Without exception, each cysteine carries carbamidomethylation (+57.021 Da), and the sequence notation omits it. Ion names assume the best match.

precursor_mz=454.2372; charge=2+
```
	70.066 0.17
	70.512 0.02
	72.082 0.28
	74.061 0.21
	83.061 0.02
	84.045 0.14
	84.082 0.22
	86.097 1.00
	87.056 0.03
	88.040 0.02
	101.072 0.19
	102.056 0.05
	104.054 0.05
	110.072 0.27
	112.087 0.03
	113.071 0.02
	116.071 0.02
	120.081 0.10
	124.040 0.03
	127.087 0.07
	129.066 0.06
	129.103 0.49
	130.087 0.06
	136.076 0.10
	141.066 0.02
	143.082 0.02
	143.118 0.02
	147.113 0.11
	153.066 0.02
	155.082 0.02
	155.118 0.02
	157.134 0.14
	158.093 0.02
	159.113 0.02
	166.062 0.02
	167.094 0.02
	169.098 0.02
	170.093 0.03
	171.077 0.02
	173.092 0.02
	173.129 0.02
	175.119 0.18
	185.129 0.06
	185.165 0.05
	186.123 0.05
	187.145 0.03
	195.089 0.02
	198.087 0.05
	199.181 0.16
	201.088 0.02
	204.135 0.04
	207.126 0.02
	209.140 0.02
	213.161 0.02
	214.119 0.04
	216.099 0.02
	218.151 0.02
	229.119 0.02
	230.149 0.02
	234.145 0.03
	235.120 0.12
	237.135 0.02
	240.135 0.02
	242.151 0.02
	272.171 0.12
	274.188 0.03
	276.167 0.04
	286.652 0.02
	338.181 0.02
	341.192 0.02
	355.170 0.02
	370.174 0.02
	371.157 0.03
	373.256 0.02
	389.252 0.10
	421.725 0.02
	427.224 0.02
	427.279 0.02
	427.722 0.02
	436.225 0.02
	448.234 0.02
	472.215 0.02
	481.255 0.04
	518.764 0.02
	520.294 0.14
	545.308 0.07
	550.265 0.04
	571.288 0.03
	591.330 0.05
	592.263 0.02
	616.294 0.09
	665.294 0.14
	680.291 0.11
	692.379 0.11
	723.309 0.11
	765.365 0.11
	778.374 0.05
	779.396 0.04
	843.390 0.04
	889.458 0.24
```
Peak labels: 175.119 [y1], 276.167 [y2], 389.252 [y3], 520.294 [y4], 591.330 [y5], 692.379 [y6], 216.099 [b2], 158.093 [y1-NH3], 338.181 [y6-NH3^2+], 198.087 [b2-H2O], 370.174 [b4-H2O], 371.157 [b4-NH3], 101.072 [a1], 74.061 [imm. T], 84.045 [imm. Q-NH3], 86.097 [imm. L/I], 104.054 [imm. M], 112.087 [imm. R-NH3]
Peptide candidates:
  QSTAMLTR	secure, 99%
Share of listed intensity explained: 33%
Observed mass: 906.460 Da

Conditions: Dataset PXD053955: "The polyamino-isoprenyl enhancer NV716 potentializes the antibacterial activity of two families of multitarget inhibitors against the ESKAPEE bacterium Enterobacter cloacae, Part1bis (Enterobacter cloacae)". Derived from Enterobacter cloacae. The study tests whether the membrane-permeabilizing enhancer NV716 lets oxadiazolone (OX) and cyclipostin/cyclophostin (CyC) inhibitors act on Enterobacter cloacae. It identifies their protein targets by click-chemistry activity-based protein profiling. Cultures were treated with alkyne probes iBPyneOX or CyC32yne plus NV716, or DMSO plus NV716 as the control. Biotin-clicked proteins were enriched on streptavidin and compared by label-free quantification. Digestion was done with trypsin. Instrument of acquisition: Q Exactive Plus. The software merged each recognised isotope cluster into one peak at charge 1.